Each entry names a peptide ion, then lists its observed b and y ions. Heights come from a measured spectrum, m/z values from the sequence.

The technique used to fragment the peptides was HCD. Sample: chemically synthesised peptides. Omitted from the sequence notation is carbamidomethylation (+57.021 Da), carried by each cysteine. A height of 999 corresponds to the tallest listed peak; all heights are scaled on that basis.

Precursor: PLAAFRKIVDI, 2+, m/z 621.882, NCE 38
132.102 130 y1+
211.144 579 b2+
247.129 490 y2+
282.181 270 b3+
346.197 20 y3+
353.218 70 b4+
392.745 60 b7++
449.287 140 b8++
498.821 50 b9++
516.814 80 y9++
556.335 70 b10++
573.356 70 y10++
587.376 30 y5+
656.388 30 b6+
743.477 50 y6+
784.483 150 b7+
890.546 110 y7+
897.567 80 b8+
961.583 260 y8+
996.635 30 b9+
1032.620 999 y9+
1111.662 40 b10+
1145.704 370 y10+

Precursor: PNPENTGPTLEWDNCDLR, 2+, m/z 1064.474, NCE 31
175.119 110 y1+
212.103 509 b2+
288.203 539 y2+
309.156 30 b3+
403.230 40 y3+
438.198 140 b4+
552.241 100 b5+
563.261 70 y4+
653.289 100 b6+
677.304 430 y5+
709.822 60 y11++
710.310 60 b7+
738.333 30 y12++
788.857 30 y13++
792.331 260 y6+
845.878 40 y14++
908.411 10 b9+
958.926 999 y16++
978.410 460 y7+
1015.947 60 y17++
1021.495 20 b10+
1107.452 460 y8+
1150.537 30 b11+
1220.536 170 y9+
1321.584 70 y10+
1418.637 380 y11+
1475.658 450 y12+
1576.706 160 y13+
1690.749 70 y14+
1819.792 10 y15+
1916.844 30 y16+

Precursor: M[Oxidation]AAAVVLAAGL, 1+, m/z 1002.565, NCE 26
219.080 50 b2+
260.160 20 y3+
290.117 80 b3+
331.198 20 y4+
361.154 290 b4+
444.282 40 y5+
460.222 649 b5+
543.350 120 y6+
559.291 799 b6+
642.419 20 y7+
672.375 709 b7+
713.456 20 y8+
743.412 999 b8+
814.449 759 b9+
871.471 290 b10+

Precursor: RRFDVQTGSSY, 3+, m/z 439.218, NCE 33
157.108 10 b2++
182.081 999 y1+
269.113 260 y2+
288.156 699 b4++
313.210 30 b2+
337.690 110 b5++
401.720 330 b6++
452.243 150 b7++
480.754 490 b8++
524.270 390 b9++
567.786 150 b10++
575.305 70 b4+
674.373 20 b5+
960.501 10 b8+

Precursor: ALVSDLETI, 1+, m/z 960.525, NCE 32
132.102 90 y1+
185.128 999 b2+
233.150 270 y2+
284.197 649 b3+
362.192 50 y3+
371.229 180 b4+
475.276 20 y4+
486.256 839 b5+
599.340 330 b6+
677.335 20 y6+
728.383 200 b7+
776.404 10 y7+
829.430 80 b8+

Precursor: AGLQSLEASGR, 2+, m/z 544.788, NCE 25
129.066 10 b2+
175.119 10 y1+
232.140 70 y2+
242.150 340 b3+
319.172 140 y3+
370.208 210 b4+
390.210 250 y4+
424.217 230 y8++
457.241 80 b5+
480.759 140 y9++
509.270 40 y10++
519.252 490 y5+
570.325 60 b6+
632.336 330 y6+
699.367 40 b7+
719.368 999 y7+
770.404 20 b8+
847.427 320 y8+
1017.532 10 y10+

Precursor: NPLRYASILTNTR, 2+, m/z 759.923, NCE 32
175.119 666 y1+
804.457 333 y7+
875.495 333 y8+
915.505 333 b8+
1028.589 333 b9+
1038.558 999 y9+

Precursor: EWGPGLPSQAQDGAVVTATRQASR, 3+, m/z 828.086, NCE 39
175.119 290 y1+
262.151 50 y2+
316.129 30 b2+
333.188 40 y3+
395.220 30 y7++
445.744 40 y8++
461.247 100 y4+
470.203 20 b4+
544.812 30 y10++
608.841 999 y12++
640.309 70 b6+
666.355 90 y13++
730.384 150 y14++
765.903 200 y15++
789.433 30 y7+
829.932 70 y16++
873.448 410 y17++
890.480 30 y8+
921.974 849 y18++
978.516 40 y19++
989.549 30 y9+
1007.027 60 y20++
1055.554 50 y21++
1084.064 60 y22++
1216.676 90 y12+

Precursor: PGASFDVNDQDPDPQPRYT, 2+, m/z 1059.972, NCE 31
155.081 60 b2+
226.119 100 b3+
313.151 70 b4+
460.219 40 b5+
536.283 200 y4+
575.246 200 b6+
664.341 10 y5+
674.314 60 b7+
761.394 999 y6+
788.357 30 b8+
876.421 10 y7+
903.384 80 b9+
973.474 320 y8+
1031.443 20 b10+
1088.501 40 y9+
1146.470 170 b11+
1216.559 50 y10+
1331.586 30 y11+
1358.550 110 b13+
1445.629 70 y12+
1544.698 30 y13+
1659.724 20 y14+

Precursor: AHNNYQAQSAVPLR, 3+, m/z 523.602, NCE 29
175.119 80 y1+
193.132 90 y3++
209.103 100 b2+
242.666 30 y4++
288.203 20 y2+
300.630 130 b5++
323.146 30 b3+
364.659 230 b6++
385.256 709 y3+
385.730 20 y7++
400.178 180 b7++
437.189 210 b4+
464.207 40 b8++
484.324 340 y4+
507.723 80 b9++
543.242 10 b10++
555.361 420 y5+
600.253 300 b5+
642.393 999 y6+
728.311 330 b6+
770.452 290 y7+
799.348 220 b7+
841.489 200 y8+
927.407 40 b8+
1085.476 20 b10+

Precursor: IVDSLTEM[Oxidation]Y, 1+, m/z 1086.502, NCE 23
213.160 20 b2+
328.187 60 b3+
329.117 420 y2+
415.219 160 b4+
458.159 260 y3+
528.303 280 b5+
559.207 999 y4+
629.350 450 b6+
672.291 250 y5+
758.393 759 b7+
759.323 280 y6+
874.350 290 y7+
905.428 849 b8+
973.418 40 y8+

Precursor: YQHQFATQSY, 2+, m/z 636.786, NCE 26
182.081 519 y1+
269.113 999 y2+
292.129 80 b2+
388.180 90 b6++
397.172 110 y3+
429.188 120 b3+
438.704 90 b7++
498.219 110 y4+
502.733 160 b8++
546.249 270 b9++
557.247 190 b4+
569.257 30 y5+
704.315 290 b5+
775.352 569 b6+
844.384 20 y7+
876.400 310 b7+
981.442 40 y8+
1004.458 559 b8+
1091.490 140 b9+